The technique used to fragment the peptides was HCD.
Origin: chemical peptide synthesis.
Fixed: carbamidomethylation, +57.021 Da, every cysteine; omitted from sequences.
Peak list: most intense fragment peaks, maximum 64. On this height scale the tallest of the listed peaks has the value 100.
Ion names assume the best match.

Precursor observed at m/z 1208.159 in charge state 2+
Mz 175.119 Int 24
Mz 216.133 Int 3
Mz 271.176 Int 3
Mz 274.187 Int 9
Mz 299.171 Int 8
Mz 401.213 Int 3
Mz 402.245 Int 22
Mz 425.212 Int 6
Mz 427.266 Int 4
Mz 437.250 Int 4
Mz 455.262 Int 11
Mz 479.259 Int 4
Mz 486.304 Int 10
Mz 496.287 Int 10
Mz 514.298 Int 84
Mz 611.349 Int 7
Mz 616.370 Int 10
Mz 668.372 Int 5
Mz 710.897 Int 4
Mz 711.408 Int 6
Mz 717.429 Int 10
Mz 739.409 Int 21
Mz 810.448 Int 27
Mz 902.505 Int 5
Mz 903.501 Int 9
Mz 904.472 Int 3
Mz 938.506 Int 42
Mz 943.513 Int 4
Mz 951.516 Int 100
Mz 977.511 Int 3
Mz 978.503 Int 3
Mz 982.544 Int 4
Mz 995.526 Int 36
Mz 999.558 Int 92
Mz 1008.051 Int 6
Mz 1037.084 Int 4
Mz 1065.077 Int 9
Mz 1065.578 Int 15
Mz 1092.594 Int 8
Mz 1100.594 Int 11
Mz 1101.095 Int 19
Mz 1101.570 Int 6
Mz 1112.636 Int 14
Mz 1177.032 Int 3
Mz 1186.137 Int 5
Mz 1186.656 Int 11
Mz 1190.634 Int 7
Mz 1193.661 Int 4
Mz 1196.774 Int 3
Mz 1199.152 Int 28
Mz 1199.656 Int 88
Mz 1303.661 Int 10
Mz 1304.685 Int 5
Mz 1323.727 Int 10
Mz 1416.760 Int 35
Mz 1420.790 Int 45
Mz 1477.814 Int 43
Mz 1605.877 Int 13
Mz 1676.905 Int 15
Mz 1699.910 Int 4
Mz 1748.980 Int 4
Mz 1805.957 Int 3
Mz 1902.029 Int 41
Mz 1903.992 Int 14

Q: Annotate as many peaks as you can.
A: y(19)²⁺ (951.52), y(9) (999.56), prec-NH3²⁺ (1199.66), b(6) (514.30), y(13) (1420.79), y(14) (1477.81), b(11) (938.51), y(19) (1902.03), b(12) (995.53), b(16) (1416.76), prec-H2O²⁺ (1199.15), b(10) (810.45), y(1) (175.12), y(3) (402.25), b(9) (739.41), y(23)²⁺+i (1101.10), y(22)²⁺+i (1065.58), y(16) (1676.91), y(10) (1112.64), y(15) (1605.88), y(23)²⁺ (1100.59), a(6) (486.30), y(5) (616.37), y(6) (717.43), b(6)-H2O (496.29), y(12) (1323.73), b(15) (1303.66), y(22)²⁺ (1065.08), y(2) (274.19), internal AGGL (299.17), b(7) (611.35), y(20)²⁺ (1008.05), internal PGAAQ (425.21), y(8) (902.51), b(8) (668.37), internal PNLPG (479.26), y(13)²⁺ (710.90), b(2) (216.13), b(12)-NH3 (978.50), b(12)-H2O (977.51), b(5) (401.21)

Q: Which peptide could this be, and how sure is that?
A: SKAGGLPGAAQGPPNLPGQTTIQVR
Estimated probability: 99%

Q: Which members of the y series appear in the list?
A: y1, y2, y3, y5, y6, y8, y9, y10, y12, y13, y14, y15, y16, y19, y20, y22 and y23.

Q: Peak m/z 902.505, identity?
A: That peak, m/z 902.505, is y(8): the last 8 residues (GQTTIQVR), charge 1+.

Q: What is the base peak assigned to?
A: Assignment for m/z 951.516: y(19)²⁺, i.e. the last 19 residues (PGAAQGPPNLPGQTTIQVR), charge 2+.

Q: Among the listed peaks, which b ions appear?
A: b2, b5, b6, b7, b8, b9, b10, b11, b12, b15 and b16.